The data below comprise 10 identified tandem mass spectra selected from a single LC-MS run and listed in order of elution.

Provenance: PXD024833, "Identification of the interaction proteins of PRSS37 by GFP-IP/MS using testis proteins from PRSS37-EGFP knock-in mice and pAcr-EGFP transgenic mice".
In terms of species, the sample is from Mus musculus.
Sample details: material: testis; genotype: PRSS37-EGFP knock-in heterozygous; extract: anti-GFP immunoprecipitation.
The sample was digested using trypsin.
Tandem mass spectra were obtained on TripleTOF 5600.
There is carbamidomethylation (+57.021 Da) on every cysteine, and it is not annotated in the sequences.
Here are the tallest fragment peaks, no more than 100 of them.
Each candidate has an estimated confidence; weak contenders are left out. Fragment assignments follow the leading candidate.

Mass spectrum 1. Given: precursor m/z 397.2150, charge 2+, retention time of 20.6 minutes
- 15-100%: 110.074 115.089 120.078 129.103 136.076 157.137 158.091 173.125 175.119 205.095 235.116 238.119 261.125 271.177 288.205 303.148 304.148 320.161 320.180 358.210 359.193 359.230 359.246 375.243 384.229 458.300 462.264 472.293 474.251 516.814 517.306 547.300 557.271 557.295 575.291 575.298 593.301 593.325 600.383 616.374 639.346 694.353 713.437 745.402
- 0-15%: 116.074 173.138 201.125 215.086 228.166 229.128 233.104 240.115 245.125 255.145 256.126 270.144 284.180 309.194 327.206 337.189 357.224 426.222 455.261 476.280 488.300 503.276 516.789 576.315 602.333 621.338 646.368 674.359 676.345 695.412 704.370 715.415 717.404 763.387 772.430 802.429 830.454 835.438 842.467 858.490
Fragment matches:
158.091 → y1-NH3
173.125 → a2
175.119 → y1
201.125 → b2
271.177 → y2-NH3
288.205 → y2
357.224 → y3-H2O
358.210 → y3-NH3
462.264 → y4
575.298 → y5-H2O
593.301 → y5
676.345 → y6-H2O
694.353 → y6
Assignment: VTMSSIR 0.95
PTMs: none | Molecular formula: C32H60N10O11S | Backbone bonds with an ion: 5 of 6 | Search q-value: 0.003 | Protein match: Intraflagellar transport protein 172 homolog (Ift172, Q6VH22) | Position in protein: 558-564

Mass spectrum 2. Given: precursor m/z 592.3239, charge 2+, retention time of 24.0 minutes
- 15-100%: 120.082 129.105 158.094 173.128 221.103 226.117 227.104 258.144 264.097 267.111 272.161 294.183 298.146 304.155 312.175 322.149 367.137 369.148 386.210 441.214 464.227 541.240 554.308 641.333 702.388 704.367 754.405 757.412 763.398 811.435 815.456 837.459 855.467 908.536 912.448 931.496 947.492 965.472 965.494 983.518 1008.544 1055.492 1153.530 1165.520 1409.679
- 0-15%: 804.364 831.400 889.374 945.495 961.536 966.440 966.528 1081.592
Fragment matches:
158.094 → y1-NH3
173.128 → a2
312.175 → y2
441.214 → y3
554.308 → y4
641.333 → y5
754.405 → y6
837.459 → y7-H2O
855.467 → y7
965.494 → y8-H2O
983.518 → y8
Assignment: TVQTLSLEHR 0.99
PTMs: none | Molecular formula: C50H86N16O17 | Backbone bonds with an ion: 7 of 9 | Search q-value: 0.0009 | Protein match: Espin (Espn, Q9ET47) | Position in protein: 326-335

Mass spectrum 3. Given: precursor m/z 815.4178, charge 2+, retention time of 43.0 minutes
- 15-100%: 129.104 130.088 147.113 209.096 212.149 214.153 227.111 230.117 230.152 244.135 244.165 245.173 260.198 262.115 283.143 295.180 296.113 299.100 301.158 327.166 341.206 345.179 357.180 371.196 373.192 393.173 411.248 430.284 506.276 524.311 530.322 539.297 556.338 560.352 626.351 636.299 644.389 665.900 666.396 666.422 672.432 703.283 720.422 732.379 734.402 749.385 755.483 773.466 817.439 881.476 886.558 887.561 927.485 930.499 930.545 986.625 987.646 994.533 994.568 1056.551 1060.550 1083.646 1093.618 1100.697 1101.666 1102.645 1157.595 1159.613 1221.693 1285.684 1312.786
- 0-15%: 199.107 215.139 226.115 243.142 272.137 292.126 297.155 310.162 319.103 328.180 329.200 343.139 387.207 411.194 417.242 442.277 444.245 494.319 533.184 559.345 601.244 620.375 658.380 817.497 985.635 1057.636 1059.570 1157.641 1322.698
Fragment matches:
129.104 → y1-H2O
130.088 → y1-NH3
147.113 → y1
226.115 → b2-H2O
260.198 → y2
327.166 → b3-H2O
345.179 → b3
636.299 → b5
749.385 → b6
930.545 → y8-CH4SO
994.533 → y8
1157.595 → y9
1285.684 → y10
Assignment: DKTQYIFNNM(+15.99)VLK 0.90
PTMs: oxidation on M10 | Molecular formula: C73H116N18O22S | Backbone bonds with an ion: 6 of 12 | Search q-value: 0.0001 | Protein match: Alpha-mannosidase 2 (Man2a1, P27046) | Position in protein: 189-201

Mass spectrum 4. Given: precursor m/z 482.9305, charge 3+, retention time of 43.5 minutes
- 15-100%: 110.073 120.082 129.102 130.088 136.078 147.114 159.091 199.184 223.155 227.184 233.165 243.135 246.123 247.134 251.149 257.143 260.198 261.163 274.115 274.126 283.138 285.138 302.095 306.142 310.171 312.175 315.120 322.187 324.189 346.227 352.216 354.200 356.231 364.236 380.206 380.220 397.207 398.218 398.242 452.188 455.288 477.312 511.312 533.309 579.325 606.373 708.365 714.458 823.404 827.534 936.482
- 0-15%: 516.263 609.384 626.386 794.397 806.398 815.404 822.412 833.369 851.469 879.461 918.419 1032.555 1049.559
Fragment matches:
110.073 → imm(H)
120.082 → imm(F)
257.143 → a2
285.138 → b2
322.187 → y2
380.206 → b3-H2O
398.218 → b3
455.288 → int(IIID)
511.312 → b4
579.325 → y4
606.373 → b5-H2O
708.365 → y5
823.404 → y6
936.482 → y7
1032.555 → y8-NH3
1049.559 → y8
Assignment: HFIIIDEEKFR 0.99
PTMs: none | Molecular formula: C68H103N17O18 | Backbone bonds with an ion: 7 of 10 | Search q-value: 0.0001 | Protein match: Dynein regulatory complex protein 1 (Drc1, Q3USS3) | Position in protein: 389-399

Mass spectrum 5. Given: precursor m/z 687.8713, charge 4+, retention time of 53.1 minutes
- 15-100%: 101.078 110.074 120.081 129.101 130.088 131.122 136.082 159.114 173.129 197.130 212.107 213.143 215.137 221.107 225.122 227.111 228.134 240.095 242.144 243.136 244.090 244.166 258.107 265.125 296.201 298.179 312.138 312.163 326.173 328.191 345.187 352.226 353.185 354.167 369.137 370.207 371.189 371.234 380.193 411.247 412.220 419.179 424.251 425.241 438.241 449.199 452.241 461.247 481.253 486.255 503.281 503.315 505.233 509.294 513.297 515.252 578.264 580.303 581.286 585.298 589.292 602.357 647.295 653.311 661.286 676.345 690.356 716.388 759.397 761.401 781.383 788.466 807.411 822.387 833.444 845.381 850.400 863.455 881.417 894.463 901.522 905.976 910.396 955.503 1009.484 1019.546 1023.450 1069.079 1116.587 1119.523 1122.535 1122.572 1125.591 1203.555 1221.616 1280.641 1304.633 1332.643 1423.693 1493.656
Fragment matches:
110.074 → imm(H)
130.088 → y1-NH3
225.122 → b2-NH3
243.136 → y4-H2O(2+)
353.185 → b3-NH3
370.207 → b3
371.234 → y3-NH3
481.253 → b4-H2O
486.255 → y4-NH3
503.281 → y4
580.303 → b10-NH3(2+)
602.357 → y5
716.388 → b18(3+)
788.466 → y7
901.522 → y8
905.976 → y15(2+)
955.503 → y16(2+)
1019.546 → y17(2+)
1069.079 → y18(2+)
1116.587 → y19-H2O(2+)
1125.591 → y19(2+)
Assignment: LQQELVQVTHEREEQLVSVDQLK 0.90
PTMs: none | Molecular formula: C118H198N34O41 | Backbone bonds with an ion: 10 of 22 | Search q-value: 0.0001 | Protein match: Coiled-coil domain-containing protein 40 (Ccdc40, Q8BI79) | Position in protein: 830-852

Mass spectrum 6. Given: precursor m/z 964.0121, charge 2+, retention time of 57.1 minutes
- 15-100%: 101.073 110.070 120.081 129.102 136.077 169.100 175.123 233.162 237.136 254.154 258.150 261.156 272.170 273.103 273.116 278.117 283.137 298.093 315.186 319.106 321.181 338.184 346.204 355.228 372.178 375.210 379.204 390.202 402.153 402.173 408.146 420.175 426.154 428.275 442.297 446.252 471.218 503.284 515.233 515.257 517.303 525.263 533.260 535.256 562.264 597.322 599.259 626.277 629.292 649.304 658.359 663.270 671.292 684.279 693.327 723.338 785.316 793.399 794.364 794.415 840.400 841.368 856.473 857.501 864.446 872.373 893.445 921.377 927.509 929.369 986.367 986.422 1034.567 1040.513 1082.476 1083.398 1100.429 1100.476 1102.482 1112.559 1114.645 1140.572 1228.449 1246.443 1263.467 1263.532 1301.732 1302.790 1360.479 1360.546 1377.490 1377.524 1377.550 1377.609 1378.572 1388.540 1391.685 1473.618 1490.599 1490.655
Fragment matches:
101.073 → imm(Q)
110.070 → imm(H)
120.081 → imm(F)
258.150 → y2-H2O
338.184 → b3
446.252 → y4
517.303 → y5
626.277 → b5
723.338 → b6
794.364 → b7
893.445 → b8
1040.513 → b9
1301.732 → y13
Assignment: TVHCQPAVFVASLAAVEK 0.90
PTMs: only the fixed ones | Molecular formula: C86H139N23O25S | Backbone bonds with an ion: 8 of 17 | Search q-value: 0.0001 | Protein match: Malonyl-CoA-acyl carrier protein transacylase, mitochondrial (Mcat, Q8R3F5) | Position in protein: 115-132

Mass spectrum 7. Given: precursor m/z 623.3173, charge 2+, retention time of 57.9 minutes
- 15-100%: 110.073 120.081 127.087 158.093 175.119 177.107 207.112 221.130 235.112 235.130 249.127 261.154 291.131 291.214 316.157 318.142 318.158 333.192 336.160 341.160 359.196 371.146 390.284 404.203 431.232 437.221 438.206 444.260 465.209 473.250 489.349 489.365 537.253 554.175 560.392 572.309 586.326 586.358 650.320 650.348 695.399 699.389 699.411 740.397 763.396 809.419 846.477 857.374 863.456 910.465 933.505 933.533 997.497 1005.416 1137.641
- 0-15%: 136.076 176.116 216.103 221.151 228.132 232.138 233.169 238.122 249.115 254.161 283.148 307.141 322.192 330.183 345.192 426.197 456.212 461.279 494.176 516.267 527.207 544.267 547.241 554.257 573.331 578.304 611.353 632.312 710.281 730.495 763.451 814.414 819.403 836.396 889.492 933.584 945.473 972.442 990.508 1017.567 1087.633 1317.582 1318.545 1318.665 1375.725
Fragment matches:
120.081 → imm(F)
158.093 → y1-NH3
175.119 → y1
221.130 → a2
232.138 → y2
249.127 → b2
316.157 → y3-NH3
318.142 → b3-H2O
333.192 → y3
336.160 → b3
431.232 → int(LLGM(+15.99))
461.279 → int(SFLL)
465.209 → b4-H2O
473.250 → y5-CH4SO
537.253 → y5
578.304 → b5-H2O
632.312 → y6-H2O
650.320 → y6
910.465 → y8
997.497 → y9
Assignment: TFSFLLGM(+15.99)TGR 0.99
PTMs: oxidation on M8 | Molecular formula: C56H88N14O16S | Backbone bonds with an ion: 7 of 10 | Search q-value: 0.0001 | Protein match: Rho guanine nucleotide exchange factor 2 (Arhgef2, H3BJX8) | Position in protein: 209-219

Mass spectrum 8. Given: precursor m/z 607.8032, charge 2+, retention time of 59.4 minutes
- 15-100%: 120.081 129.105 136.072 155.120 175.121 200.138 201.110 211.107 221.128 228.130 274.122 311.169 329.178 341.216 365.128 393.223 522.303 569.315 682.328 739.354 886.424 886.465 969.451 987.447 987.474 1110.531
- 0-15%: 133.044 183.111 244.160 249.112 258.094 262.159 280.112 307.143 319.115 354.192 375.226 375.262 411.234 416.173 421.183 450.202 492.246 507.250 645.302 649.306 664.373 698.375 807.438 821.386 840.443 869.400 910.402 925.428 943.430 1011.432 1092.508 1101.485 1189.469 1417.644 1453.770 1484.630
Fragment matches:
120.081 → imm(F)
133.044 → imm(C(cam))
175.121 → y1
200.138 → a2
211.107 → b2-NH3
228.130 → b2
311.169 → b3-H2O
329.178 → b3
365.128 → int(FGC)
522.303 → y4
682.328 → y5
739.354 → y6
869.400 → y7-NH3
886.424 → y7
969.451 → y8-H2O
987.474 → y8
Assignment: NLTFGCFLSR 0.99
PTMs: only the fixed ones | Molecular formula: C54H83N15O15S | Backbone bonds with an ion: 6 of 9 | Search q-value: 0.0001 | Protein match: Pleckstrin homology domain-containing family H member 2 (Plekhh2, Q8C115) | Position in protein: 188-197

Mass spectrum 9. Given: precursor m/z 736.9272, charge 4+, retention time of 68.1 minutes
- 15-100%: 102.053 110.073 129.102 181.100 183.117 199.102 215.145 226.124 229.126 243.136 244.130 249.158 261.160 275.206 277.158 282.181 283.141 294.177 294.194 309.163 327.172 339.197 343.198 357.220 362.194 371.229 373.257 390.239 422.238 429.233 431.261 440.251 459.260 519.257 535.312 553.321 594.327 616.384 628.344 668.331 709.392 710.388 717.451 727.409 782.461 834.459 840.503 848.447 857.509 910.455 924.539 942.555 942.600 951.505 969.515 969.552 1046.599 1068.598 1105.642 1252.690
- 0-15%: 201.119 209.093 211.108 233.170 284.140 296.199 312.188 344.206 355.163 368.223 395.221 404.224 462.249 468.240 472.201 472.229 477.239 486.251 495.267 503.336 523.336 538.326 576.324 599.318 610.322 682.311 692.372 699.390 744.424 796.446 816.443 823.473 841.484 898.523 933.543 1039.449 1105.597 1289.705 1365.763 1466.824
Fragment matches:
129.102 → y1-H2O
244.130 → int(SGV)
275.206 → y2
277.158 → b5-H2O(2+)
339.197 → b3-NH3
343.198 → int(QTL)
390.239 → y3
429.233 → int(EVIS)
440.251 → int(PQTL)
459.260 → int(PTLF)
553.321 → y9(2+)
610.322 → b6-H2O
628.344 → b6
709.392 → b7-H2O
710.388 → b7-NH3
717.451 → y6
727.409 → b7
823.473 → b8-NH3
840.503 → b8
924.539 → y8-H2O
933.543 → b25(3+)
942.555 → y8
969.552 → b9
1068.598 → b10
1105.597 → b20-H2O(2+)
1105.642 → y9
1252.690 → y10
1365.763 → y11
1466.824 → y12
Assignment: KQVQSGVLEVISIPTLFYPQTLLDKK 0.99
PTMs: none | Molecular formula: C137H226N32O39 | Backbone bonds with an ion: 14 of 25 | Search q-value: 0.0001 | Protein match: Alpha-1,3-mannosyl-glycoprotein 4-beta-N-acetylglucosaminyltransferase-like protein MGAT4D (Mgat4d, Q9D4R2) | Position in protein: 194-219

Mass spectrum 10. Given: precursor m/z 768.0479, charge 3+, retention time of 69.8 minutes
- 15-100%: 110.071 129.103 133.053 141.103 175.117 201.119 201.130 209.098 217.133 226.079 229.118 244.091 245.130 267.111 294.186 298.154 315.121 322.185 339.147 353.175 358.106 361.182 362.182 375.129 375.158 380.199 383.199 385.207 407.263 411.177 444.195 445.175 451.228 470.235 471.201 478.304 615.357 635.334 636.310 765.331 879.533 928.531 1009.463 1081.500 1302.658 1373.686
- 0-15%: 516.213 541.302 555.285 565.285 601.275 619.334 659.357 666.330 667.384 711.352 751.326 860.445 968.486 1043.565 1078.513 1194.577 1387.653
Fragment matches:
110.071 → imm(H)
129.103 → y1-H2O
201.119 → a2
229.118 → b2
294.186 → y2
322.185 → int(IHA)
407.263 → y3
451.228 → int(AEIH)
478.304 → y4
615.357 → y5
928.531 → y8
1078.513 → b19(2+)
1302.658 → y11
1373.686 → y12
Assignment: DIDQMLVNAMENAEIHAIFK 0.90
PTMs: none | Molecular formula: C100H160N26O32S2 | Backbone bonds with an ion: 9 of 19 | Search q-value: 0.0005 | Protein match: Coiled-coil domain-containing protein 39 (Ccdc39, Q9D5Y1) | Position in protein: 837-856